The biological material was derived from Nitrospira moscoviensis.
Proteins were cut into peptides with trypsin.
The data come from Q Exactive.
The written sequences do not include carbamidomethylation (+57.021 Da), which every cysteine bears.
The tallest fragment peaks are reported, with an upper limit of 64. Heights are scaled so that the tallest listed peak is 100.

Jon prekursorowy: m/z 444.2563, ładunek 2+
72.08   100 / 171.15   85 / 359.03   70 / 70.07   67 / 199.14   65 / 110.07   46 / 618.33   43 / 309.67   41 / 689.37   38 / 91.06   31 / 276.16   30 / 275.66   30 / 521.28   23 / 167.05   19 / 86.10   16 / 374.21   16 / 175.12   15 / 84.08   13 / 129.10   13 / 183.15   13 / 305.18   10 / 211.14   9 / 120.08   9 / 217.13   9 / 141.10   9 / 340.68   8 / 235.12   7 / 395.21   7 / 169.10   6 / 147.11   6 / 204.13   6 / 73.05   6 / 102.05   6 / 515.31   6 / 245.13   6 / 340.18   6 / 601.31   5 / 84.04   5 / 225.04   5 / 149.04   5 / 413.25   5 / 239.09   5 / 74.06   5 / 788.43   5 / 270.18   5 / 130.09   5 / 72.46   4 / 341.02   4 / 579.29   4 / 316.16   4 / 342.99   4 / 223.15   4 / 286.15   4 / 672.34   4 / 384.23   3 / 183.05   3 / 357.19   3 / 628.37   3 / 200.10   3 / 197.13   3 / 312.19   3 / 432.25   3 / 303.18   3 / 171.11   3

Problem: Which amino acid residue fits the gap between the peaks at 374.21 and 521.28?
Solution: It works out to 147.07, which fits phenylalanine (F) (residue mass 147.07).

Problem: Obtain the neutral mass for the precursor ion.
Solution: The expression (m/z − 1.00728) × 2 evaluates to 886.498 Da.

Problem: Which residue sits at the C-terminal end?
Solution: R = arginine.

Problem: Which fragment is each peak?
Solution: y1 175.12, y2 303.18, y3 374.21, y4 521.28, y5 618.33, y5++ 309.67, y6 689.37, y7 788.43, b2 199.14, b3 270.18, y2-NH3 286.15, y3-NH3 357.19, y5-NH3 601.31, y6-NH3 672.34, a2 171.15, int(AP-CO) 141.10, int(AP) 169.10, int(VA) 171.11, int(AQ) 200.10, int(PF-CO) 217.13, int(PF) 245.13, int(APF) 316.16, P immonium 70.07, V immonium 72.08, Q-NH3 immonium 84.04, F immonium 120.08

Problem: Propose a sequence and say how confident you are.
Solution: VVAPFAQR
Estimated probability: 99%
Not ruled out: -

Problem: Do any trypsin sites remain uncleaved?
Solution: None were missed.

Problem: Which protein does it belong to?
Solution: UDP-N-acetylglucosamine--N-acetylmuramyl-(pentapeptide) pyrophosphoryl-undecaprenol N-acetylglucosamine transferase (murG, A0A0K2G7X5), residues 133 to 140.

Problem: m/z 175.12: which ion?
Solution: That peak, m/z 175.12, is y1: the last residue (R), charge 1+.

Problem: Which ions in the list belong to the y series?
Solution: y1, y2, y3, y4, y5, y6 and y7.